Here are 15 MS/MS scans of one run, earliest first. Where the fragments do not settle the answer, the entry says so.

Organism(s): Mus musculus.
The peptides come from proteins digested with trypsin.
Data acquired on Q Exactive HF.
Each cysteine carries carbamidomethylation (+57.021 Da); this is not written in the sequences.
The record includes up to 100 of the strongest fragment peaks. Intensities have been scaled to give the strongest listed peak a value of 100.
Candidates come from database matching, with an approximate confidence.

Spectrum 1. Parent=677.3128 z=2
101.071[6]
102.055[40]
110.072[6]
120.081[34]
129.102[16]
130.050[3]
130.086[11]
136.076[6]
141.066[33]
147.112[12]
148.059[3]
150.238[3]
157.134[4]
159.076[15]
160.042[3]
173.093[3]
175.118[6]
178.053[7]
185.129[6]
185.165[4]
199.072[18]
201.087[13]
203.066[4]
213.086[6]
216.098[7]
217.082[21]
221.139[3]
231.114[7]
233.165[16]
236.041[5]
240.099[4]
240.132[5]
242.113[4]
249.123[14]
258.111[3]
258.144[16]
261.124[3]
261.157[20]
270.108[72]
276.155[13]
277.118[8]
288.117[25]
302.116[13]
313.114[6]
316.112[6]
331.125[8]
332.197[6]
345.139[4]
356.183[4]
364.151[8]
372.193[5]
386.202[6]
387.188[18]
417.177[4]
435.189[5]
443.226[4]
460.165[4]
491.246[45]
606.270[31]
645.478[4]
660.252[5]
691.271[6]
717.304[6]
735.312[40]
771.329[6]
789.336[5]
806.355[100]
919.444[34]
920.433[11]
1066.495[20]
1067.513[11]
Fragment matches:
147.11	y1 +K
276.16	y2 +E
491.25	y4 +SQ
606.27	y5 +D
735.31	y6 +E
806.36	y7 +A
919.44	y8 +L
1066.50	y9 +F
159.08	b2 +AS
288.12	b3 +E
435.19	b4 +F
129.10	y1-H2O
130.09	y1-NH3
258.14	y2-H2O
386.20	y3-H2O
387.19	y3-NH3
717.30	y6-H2O
789.34	y7-NH3
141.07	b2-H2O
270.11	b3-H2O
417.18	b4-H2O
157.13	internal-LA-CO
173.09	internal-AE-CO
185.13	internal-LA
199.07	internal-SE-H2O
201.09	internal-AE
203.07	internal-DS
216.10	internal-SQ
217.08	internal-SE
233.17	internal-FL-CO
249.12	internal-EF-CO
261.16	internal-FL
277.12	internal-EF
313.11	internal-DSQ-H2O
316.11	internal-AED
331.13	internal-DSQ
332.20	internal-FLA
345.14	internal-SQE
364.15	internal-SEF
460.17	internal-EDSQ
101.07	immonium Q
102.06	immonium E
120.08	immonium F
Peptide call: ASEFLAEDSQEK (0.99)
Molecular formula: C57H88N14O24 | Bonds covered: 9 of 11 | Precursor neutral mass: 1352.611 Da

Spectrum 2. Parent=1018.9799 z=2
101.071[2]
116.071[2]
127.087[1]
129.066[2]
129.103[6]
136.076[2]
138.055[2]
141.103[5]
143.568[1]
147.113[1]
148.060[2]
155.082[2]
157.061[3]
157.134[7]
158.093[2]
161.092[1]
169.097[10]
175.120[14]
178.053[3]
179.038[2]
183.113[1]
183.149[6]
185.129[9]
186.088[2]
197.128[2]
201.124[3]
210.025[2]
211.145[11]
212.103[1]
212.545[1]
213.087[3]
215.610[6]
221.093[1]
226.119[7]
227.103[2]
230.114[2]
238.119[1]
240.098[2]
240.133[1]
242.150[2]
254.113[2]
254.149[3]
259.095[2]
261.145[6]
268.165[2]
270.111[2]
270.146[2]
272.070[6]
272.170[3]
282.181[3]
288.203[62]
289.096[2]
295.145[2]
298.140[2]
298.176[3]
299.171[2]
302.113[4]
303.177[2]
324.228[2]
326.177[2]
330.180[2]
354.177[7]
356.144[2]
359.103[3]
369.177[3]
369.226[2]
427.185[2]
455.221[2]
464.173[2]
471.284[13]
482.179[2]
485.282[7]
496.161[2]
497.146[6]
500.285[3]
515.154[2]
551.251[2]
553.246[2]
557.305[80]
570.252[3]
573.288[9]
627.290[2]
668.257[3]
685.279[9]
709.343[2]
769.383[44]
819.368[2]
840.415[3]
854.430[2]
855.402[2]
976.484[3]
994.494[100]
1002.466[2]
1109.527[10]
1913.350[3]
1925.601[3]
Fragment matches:
175.12	y1 +R
288.20	y2 +L
500.29	y4 +PD
557.31	y5 +G
769.38	y7 +PD
840.42	y8 +A
994.49	y10 +PG
1109.53	y11 +D
185.13	b2 +IA
158.09	y1-NH3
976.48	y10-H2O
254.15	b3-H2O
157.13	a2
127.09	internal-PG-CO
129.07	internal-AG
141.10	internal-PA-CO
155.08	internal-PG
169.10	internal-PA
186.09	internal-GQ
212.10	internal-QT-H2O
213.09	internal-DP
226.12	internal-PAG
230.11	internal-QT
354.18	internal-PAGQ
570.25	internal-PAGQTD
101.07	immonium Q
Peptide call: IASSPAGQTDDPGAPDGPDLR (0.90)
Molecular formula: C84H133N25O34 | Bonds covered: 9 of 20 | Precursor neutral mass: 2035.945 Da

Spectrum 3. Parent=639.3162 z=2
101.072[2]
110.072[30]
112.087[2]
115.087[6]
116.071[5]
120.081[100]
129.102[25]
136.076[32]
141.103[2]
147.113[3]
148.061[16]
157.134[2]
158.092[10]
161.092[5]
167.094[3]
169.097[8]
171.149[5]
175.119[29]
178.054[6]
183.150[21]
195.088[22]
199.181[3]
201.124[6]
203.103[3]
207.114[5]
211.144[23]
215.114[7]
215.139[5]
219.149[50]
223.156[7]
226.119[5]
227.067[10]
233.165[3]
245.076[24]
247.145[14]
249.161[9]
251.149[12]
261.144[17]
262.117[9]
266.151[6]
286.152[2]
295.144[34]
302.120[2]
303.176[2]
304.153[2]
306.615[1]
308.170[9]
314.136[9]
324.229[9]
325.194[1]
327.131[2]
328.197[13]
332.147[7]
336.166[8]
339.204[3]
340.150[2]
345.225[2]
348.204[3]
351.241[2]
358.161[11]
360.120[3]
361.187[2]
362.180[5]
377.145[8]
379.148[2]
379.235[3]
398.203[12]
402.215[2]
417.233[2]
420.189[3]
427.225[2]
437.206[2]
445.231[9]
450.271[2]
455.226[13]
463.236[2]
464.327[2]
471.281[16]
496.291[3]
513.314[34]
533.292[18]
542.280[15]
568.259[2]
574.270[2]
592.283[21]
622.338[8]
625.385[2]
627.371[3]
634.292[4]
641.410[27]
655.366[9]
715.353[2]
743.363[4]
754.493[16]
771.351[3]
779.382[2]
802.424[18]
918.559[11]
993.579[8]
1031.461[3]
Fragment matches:
148.06	y1 +E
261.14	y2 +I
398.20	y3 +H
455.23	y4 +G
592.28	y5 +H
802.42	y7 +PI
247.15	b2 +VF
361.19	b3 +N
574.27	y5-H2O
219.15	a2
308.17	internal-IHG
327.13	internal-NDP
332.15	internal-HGH
348.20	internal-PIH
377.15	internal-FND
445.23	internal-IHGH
655.37	internal-PIHGHI
110.07	immonium H
120.08	immonium F
Peptide call: VFNDPIHGHIE (0.90)
Molecular formula: C58H84N16O17 | Bonds covered: 8 of 10 | Precursor neutral mass: 1276.618 Da

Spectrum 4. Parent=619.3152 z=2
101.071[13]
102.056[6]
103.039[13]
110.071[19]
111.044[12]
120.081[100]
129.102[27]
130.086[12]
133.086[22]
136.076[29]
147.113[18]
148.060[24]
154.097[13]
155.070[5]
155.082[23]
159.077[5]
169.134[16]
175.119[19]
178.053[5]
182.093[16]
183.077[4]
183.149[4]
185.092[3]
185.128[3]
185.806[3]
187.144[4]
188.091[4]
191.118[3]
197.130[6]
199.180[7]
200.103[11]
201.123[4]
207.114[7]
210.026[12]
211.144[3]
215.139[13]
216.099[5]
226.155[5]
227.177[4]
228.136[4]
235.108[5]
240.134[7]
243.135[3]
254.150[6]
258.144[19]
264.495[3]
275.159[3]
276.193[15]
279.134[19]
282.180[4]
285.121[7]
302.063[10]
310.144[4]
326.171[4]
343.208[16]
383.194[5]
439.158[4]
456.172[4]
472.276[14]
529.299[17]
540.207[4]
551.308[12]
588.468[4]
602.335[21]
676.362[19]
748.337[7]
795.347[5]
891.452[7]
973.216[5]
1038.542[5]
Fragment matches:
147.11	y1 +K
472.28	y4 +PVE
529.30	y5 +G
676.36	y6 +F
891.45	y8 +SQ
200.10	b2 +QA
129.10	y1-H2O
130.09	y1-NH3
258.14	y2-H2O
182.09	b2-H2O
183.08	b2-NH3
748.34	b7-H2O
101.07	a1
254.15	internal-GPV
326.17	internal-PVE
383.19	internal-GPVE
102.06	immonium E
120.08	immonium F
Peptide call: QAFSQFGPVEK (0.99)
Molecular formula: C57H84N14O17 | Bonds covered: 6 of 10 | Precursor neutral mass: 1236.616 Da

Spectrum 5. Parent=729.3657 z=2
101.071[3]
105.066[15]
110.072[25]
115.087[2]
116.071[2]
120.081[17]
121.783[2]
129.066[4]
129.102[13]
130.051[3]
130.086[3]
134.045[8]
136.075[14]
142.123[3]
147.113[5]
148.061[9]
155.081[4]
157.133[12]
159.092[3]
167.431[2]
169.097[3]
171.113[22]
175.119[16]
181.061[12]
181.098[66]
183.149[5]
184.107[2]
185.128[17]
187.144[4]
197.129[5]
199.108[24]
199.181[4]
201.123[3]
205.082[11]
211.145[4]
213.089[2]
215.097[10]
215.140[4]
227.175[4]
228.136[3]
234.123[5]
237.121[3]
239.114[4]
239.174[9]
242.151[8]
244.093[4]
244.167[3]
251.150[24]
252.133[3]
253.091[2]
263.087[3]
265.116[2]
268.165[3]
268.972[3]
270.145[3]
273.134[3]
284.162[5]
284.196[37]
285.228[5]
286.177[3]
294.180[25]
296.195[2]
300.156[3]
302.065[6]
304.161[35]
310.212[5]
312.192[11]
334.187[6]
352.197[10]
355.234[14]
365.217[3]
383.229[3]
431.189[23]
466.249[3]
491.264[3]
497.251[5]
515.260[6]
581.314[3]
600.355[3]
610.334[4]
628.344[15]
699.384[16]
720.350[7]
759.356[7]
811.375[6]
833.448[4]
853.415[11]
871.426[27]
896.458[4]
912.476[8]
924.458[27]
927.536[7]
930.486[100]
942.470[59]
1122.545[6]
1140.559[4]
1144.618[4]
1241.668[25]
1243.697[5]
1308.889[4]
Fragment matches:
134.05	y1 +D
205.08	y2 +A
759.36	y8
251.15	b2 +LH
352.20	b3 +T
515.26	b4 +Y
628.34	b5 +L
699.38	b6 +A
871.43	b8 +GD
942.47	b9 +A
1140.56	b11 +PT
300.16	y3-H2O
334.19	b3-H2O
497.25	b4-H2O
610.33	b5-H2O
853.42	b8-H2O
924.46	b9-H2O
1122.55	b11-H2O
242.15	internal-LAG
244.09	internal-AGD
252.13	internal-APT-H2O
268.17	internal-TLA-H2O
270.15	internal-APT
286.18	internal-TLA
294.18	internal-PTL-H2O
312.19	internal-PTL
383.23	internal-APTL
110.07	immonium H
136.08	immonium Y
Peptide call: LHTYLAGDAPTLAD (0.99)
Molecular formula: C65H100N16O22 | Bonds covered: 10 of 13 | Precursor neutral mass: 1456.717 Da

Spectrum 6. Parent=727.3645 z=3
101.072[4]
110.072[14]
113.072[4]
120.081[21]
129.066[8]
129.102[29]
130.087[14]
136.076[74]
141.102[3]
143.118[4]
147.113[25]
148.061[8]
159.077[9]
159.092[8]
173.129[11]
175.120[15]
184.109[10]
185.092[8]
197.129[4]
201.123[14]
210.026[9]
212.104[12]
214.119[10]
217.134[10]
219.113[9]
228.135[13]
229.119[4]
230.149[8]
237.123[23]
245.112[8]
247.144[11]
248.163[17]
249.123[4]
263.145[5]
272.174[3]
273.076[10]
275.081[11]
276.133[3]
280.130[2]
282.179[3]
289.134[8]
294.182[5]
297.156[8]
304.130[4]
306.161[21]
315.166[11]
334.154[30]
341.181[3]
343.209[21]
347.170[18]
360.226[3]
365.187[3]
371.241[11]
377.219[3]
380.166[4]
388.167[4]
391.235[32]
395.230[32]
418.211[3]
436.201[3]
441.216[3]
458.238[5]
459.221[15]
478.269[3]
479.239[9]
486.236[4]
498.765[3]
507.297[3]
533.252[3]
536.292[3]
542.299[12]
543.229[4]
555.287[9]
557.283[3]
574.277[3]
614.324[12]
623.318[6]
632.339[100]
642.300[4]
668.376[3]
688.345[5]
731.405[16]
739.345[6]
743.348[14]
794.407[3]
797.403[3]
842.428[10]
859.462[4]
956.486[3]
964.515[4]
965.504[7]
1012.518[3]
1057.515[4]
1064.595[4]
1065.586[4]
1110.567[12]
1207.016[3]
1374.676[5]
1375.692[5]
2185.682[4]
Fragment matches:
147.11	y1 +K
294.18	y2 +F
391.24	y3 +P
478.27	y4 +S
632.34	y6 +PG
731.41	y7 +V
859.46	y8 +Q
498.77	y9++ +H
1110.57	y11 +GG
1374.68	y13 +TY
794.41	y15++ +NV
129.07	b2 +AG
129.10	y1-H2O
130.09	y1-NH3
614.32	y6-H2O
842.43	y8-NH3
212.10	b3-H2O
101.07	a2
297.16	internal-SLN-H2O
315.17	internal-SLN
341.18	internal-VPGS
380.17	internal-GGHQ
486.24	internal-PGSPF
110.07	immonium H
120.08	immonium F
136.08	immonium Y
Peptide call: AGTYSLNVTYGGHQVPGSPFK (0.99)
Molecular formula: C99H146N26O30 | Bonds covered: 12 of 20 | Precursor neutral mass: 2179.072 Da

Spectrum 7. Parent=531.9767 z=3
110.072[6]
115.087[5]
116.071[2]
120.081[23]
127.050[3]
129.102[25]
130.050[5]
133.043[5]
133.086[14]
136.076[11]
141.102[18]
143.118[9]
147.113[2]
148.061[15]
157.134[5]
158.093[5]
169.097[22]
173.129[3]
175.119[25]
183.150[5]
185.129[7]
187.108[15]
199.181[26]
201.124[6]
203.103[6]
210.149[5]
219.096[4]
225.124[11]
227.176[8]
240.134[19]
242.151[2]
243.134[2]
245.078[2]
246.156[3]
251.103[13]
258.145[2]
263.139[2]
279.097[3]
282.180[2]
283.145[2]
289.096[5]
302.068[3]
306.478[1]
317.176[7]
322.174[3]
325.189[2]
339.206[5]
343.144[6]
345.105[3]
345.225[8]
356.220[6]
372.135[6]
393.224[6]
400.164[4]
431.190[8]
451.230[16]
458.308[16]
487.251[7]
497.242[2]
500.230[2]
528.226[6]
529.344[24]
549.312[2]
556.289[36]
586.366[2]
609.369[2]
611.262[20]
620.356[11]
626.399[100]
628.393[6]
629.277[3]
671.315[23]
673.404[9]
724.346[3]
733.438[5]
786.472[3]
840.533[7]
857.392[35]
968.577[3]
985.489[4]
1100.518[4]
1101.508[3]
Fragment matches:
175.12	y1 +R
345.23	y3 +GL
458.31	y4 +L
529.34	y5 +A
626.40	y6 +P
840.53	y8 +TL
227.18	b2 +LI
158.09	y1-NH3
609.37	y6-NH3
199.18	a2
240.13	internal-PAA
242.15	internal-ALG
282.18	internal-IPA
289.10	internal-ACG
400.16	internal-PAAC
528.23	internal-PAACGA
133.04	immonium C(cam)
Peptide call: LIPAACGATLPALGLR (0.99)
Molecular formula: C71H124N20O19S | Bonds covered: 7 of 15 | Precursor neutral mass: 1592.908 Da

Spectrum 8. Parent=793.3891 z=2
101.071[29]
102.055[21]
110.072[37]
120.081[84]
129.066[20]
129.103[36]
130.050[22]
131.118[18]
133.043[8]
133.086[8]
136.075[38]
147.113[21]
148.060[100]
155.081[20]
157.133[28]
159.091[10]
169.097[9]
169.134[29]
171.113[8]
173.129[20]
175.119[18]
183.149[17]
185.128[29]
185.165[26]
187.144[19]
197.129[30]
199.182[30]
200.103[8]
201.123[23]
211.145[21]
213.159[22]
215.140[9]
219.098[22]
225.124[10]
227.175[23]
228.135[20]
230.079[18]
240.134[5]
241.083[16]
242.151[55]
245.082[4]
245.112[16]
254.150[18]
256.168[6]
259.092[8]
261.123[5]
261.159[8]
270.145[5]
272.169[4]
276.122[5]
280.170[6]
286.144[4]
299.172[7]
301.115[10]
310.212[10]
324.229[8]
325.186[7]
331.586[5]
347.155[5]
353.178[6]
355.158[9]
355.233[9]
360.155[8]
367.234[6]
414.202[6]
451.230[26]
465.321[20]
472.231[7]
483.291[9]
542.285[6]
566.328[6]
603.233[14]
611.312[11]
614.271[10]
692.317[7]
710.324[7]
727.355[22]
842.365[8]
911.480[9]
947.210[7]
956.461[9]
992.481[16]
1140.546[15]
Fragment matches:
148.06	y1 +E
219.10	y2 +A
276.12	y3 +G
347.16	y4 +A
185.13	b2 +AL
483.29	b5 +INA
727.36	b7 +DE
911.48	b9 +LA
1140.55	b11 +ND
130.05	y1-H2O
710.32	b7-NH3
157.13	a2
102.06	immonium E
Peptide call: ALINADELANDVAGAE (0.99)
Molecular formula: C66H108N18O27 | Bonds covered: 9 of 15 | Precursor neutral mass: 1584.764 Da

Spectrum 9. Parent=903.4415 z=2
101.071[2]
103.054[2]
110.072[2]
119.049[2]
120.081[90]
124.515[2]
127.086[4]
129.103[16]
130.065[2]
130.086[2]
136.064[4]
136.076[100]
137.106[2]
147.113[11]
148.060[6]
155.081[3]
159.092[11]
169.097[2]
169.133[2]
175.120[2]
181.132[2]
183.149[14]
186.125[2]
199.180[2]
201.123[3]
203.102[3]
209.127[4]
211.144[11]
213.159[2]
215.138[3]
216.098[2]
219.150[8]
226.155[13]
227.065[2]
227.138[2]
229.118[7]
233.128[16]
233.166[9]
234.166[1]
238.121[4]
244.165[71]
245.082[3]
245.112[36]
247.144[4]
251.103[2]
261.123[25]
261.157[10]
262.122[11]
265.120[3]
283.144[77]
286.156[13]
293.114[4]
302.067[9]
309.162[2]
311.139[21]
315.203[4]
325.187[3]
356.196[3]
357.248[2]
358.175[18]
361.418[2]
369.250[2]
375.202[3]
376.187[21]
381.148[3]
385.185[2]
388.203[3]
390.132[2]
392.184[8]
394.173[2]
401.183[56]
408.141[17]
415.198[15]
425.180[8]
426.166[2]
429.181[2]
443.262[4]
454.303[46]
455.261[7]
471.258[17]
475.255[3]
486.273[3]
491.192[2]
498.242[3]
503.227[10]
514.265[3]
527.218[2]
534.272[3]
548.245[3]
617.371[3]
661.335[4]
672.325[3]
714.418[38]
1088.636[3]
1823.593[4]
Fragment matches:
147.11	y1 +K
244.17	y2 +P
357.25	y3 +L
454.30	y4 +P
617.37	y5 +Y
714.42	y6 +P
311.14	b2 +FY
129.10	y1-H2O
130.09	y1-NH3
226.16	y2-H2O
227.14	y2-NH3
283.14	a2
183.15	internal-IP-CO
211.14	internal-IP
233.13	internal-PY-CO
261.12	internal-PY
265.12	internal-YE-CO
293.11	internal-YE
325.19	internal-NIP
358.18	internal-PYP
375.20	internal-FNI
390.13	internal-YED-H2O
408.14	internal-YED
425.18	internal-YFN
426.17	internal-DYF
471.26	internal-IPYP
120.08	immonium F
136.08	immonium Y
Peptide call: FYEDYFNIPYPLPK (0.98)
Molecular formula: C91H120N16O23 | Bonds covered: 7 of 13 | Precursor neutral mass: 1804.868 Da

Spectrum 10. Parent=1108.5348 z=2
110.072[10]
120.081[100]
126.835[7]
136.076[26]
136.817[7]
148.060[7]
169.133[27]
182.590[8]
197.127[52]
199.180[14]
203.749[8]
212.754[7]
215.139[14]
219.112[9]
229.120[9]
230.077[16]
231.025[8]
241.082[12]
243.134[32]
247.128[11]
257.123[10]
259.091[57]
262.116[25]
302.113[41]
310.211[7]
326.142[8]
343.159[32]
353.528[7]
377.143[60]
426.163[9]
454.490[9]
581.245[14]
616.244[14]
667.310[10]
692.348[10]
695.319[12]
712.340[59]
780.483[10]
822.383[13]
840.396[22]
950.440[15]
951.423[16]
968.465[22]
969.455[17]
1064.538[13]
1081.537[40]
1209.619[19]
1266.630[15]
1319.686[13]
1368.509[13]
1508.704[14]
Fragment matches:
148.06	y1 +E
950.44	y8
712.34	b6
840.40	b7 +Q
968.47	b8 +Q
1081.54	b9 +L
1209.62	b10 +Q
1266.63	b11 +G
259.09	y2-H2O
581.25	b5-H2O
695.32	b6-NH3
822.38	b7-H2O
951.42	b8-NH3
215.14	internal-IE-CO
219.11	internal-FA
229.12	internal-DL
230.08	internal-ND
243.13	internal-IE
257.12	internal-QQ
343.16	internal-NDL
377.14	internal-FND
110.07	immonium H
120.08	immonium F
Peptide call: EFANHLQQLQGAFNDLIEE (0.90)
Molecular formula: C98H146N26O33 | Bonds covered: 7 of 18 | Precursor neutral mass: 2215.055 Da

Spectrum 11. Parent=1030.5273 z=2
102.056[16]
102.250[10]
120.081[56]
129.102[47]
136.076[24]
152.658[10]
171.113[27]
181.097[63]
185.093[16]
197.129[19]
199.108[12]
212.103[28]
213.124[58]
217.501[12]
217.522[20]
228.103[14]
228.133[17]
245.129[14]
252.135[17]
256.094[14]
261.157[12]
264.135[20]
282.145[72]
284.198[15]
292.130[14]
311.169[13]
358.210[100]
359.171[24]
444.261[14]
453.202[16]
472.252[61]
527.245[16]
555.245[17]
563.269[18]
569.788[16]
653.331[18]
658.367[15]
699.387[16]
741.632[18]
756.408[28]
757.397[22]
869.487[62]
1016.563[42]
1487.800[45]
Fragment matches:
261.16	y2 +NK
358.21	y3 +P
472.25	y4 +N
699.39	y6 +NL
756.41	y7 +G
869.49	y8 +I
1016.56	y9 +F
1487.80	y13
129.10	y1-H2O
256.09	b3-H2O
555.25	b6-H2O
359.17	internal-PFN
102.06	immonium E
120.08	immonium F
Peptide call: GSEPTTPFNLFIGNLNPNK (0.90)
Molecular formula: C93H142N24O29 | Bonds covered: 8 of 18 | Precursor neutral mass: 2059.040 Da

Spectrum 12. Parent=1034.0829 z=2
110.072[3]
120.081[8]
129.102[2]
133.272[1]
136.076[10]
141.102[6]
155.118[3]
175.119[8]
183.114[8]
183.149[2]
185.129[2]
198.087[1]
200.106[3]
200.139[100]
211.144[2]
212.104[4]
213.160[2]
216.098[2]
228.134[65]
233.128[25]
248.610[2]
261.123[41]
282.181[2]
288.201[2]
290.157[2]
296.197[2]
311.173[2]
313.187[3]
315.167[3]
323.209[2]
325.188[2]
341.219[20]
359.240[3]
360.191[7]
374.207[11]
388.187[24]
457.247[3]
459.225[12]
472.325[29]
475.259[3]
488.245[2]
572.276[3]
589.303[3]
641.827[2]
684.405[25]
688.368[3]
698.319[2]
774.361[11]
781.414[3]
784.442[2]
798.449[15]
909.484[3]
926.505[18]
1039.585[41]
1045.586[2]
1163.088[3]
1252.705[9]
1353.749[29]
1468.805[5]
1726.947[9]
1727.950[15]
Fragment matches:
175.12	y1 +R
288.20	y2 +L
359.24	y3 +A
472.33	y4 +L
684.41	y6 +PD
798.45	y7 +N
926.51	y8 +Q
1039.59	y9 +L
1252.71	y11 +NV
1353.75	y12 +T
1726.95	y15 +PYI
228.13	b2 +NI
341.22	b3 +I
781.41	y7-NH3
909.48	y8-NH3
323.21	b3-H2O
200.14	a2
183.15	internal-IP-CO
185.13	internal-LA
198.09	internal-TN-H2O
211.14	internal-IP
212.10	internal-NP
213.16	internal-VL
216.10	internal-TN
233.13	internal-PY-CO
261.12	internal-PY
315.17	internal-TNV
374.21	internal-IPY
589.30	internal-PYITN
688.37	internal-PYITNV
136.08	immonium Y
1727.95	y15 isotope
Peptide call: NIIPYITNVLQNPDLALR (0.99)
Molecular formula: C94H155N25O27 | Bonds covered: 12 of 17 | Precursor neutral mass: 2066.151 Da

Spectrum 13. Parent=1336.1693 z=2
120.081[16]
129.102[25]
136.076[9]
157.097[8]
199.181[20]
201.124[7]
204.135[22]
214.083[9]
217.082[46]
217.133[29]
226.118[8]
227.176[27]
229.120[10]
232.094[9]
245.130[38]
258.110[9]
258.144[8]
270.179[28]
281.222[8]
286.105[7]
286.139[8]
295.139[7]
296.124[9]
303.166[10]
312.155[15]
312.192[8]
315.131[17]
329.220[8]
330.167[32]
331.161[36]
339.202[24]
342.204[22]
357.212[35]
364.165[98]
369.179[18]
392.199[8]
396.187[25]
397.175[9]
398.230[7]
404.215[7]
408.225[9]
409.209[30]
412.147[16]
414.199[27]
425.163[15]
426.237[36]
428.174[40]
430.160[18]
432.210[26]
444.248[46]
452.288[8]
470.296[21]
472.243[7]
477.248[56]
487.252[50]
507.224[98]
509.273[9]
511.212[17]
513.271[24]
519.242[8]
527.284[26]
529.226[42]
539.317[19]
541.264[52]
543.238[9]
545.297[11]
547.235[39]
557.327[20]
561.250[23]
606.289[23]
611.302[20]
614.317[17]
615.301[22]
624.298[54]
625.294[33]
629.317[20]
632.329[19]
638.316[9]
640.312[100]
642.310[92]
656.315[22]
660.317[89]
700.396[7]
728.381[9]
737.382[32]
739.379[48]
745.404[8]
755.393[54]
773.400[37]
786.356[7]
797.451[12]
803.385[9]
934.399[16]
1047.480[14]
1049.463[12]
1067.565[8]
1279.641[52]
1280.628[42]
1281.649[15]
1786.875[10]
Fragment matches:
204.14	y2 +GK
364.17	y3 +C
477.25	y4 +L
640.31	y5 +Y
739.38	y6 +V
1067.57	y9 +TNI
1279.64	y11 +PD
229.12	b2 +LD
330.17	b3 +T
561.25	b6 +SSG
660.32	b7 +V
773.40	b8 +L
129.10	y1-H2O
312.16	b3-H2O
543.24	b6-H2O
642.31	b7-H2O
755.39	b8-H2O
201.12	a2
632.33	a7
745.40	a8
214.08	internal-SSG-H2O
232.09	internal-SSG
270.18	internal-GVL
331.16	internal-SSGV
357.21	internal-SGVL
392.20	internal-PFF
428.17	internal-PDTN
507.22	internal-PFFD
541.26	internal-PDTNI
120.08	immonium F
136.08	immonium Y
Peptide call: LDTSSGVLLPFFDPDTNIVYLCGK (0.99)
Molecular formula: C122H187N27O38S | Bonds covered: 12 of 23 | Precursor neutral mass: 2670.324 Da

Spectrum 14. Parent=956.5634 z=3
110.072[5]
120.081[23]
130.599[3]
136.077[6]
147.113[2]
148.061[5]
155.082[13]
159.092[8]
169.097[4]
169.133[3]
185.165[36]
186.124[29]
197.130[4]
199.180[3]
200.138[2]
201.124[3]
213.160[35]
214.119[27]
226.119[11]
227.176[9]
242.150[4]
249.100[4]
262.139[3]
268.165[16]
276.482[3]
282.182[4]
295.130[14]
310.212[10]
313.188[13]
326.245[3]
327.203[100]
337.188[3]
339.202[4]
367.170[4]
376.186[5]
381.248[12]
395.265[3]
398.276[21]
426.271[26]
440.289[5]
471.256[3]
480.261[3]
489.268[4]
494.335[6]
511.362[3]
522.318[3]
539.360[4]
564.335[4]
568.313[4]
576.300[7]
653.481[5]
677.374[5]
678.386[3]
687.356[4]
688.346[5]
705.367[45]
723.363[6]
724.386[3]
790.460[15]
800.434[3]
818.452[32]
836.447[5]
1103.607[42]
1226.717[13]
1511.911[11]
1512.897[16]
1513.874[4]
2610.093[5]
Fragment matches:
147.11	y1 +K
262.14	y2 +D
376.19	y3 +N
489.27	y4 +L
576.30	y5 +S
723.36	y6 +F
836.45	y7 +I
1103.61	y10 +PGI
1511.91	y14
213.16	b2 +LV
327.20	b3 +N
426.27	b4 +V
539.36	b5 +L
471.26	y4-H2O
705.37	y6-H2O
818.45	y7-H2O
522.32	b5-NH3
185.17	a2
398.28	a4
511.36	a5
155.08	internal-PG
169.13	internal-PV-CO
186.12	internal-VN-CO
197.13	internal-PV
199.18	internal-II-CO
201.12	internal-SL
214.12	internal-VN
226.12	internal-PGA
227.18	internal-II
242.15	internal-GAL
268.17	internal-LPG
310.21	internal-VLP
313.19	internal-VNV
339.20	internal-LPGA
367.17	internal-TQH
381.25	internal-PGII
480.26	internal-LTQH
568.31	internal-PGALTQ
110.07	immonium H
120.08	immonium F
Peptide call: LVNVLPGALTQHIPVLVPGIIFSLNDK (0.99)
Molecular formula: C135H223N33O35 | Bonds covered: 13 of 26 | Precursor neutral mass: 2866.668 Da

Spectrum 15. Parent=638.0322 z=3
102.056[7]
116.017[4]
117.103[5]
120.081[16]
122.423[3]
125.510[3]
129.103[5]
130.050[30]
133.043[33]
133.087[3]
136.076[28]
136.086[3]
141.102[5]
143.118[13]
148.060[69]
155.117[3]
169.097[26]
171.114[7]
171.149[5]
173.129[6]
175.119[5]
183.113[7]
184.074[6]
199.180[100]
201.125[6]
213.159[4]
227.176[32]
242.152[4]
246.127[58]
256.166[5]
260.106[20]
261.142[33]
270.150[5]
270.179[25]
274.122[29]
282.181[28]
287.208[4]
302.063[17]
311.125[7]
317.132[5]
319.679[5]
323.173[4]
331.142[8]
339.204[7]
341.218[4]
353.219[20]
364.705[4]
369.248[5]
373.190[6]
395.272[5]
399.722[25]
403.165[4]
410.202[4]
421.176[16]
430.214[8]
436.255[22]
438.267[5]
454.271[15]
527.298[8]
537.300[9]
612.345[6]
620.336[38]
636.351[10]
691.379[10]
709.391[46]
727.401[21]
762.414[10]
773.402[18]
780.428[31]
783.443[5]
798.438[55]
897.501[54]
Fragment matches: none made
Peptide call: unidentified
Precursor neutral mass: 1911.075 Da